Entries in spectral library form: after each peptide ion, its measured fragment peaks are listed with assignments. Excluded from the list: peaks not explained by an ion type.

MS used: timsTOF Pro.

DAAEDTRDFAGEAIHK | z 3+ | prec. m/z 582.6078
780.379 849 y14^2
771.370 108 y14-H2O^2
744.856 743 y13^2
736.348 176 y13-NH3^2
725.392 116 y7
680.332 1000 y12^2
654.354 268 y6
636.344 120 y6-H2O
622.823 600 y11^2
613.815 140 y11-H2O^2
579.324 120 y5-H2O
572.290 86 y10^2
544.266 85 y15^3
397.256 152 y3
284.170 215 y2
258.108 154 b3
Match confidence: 99%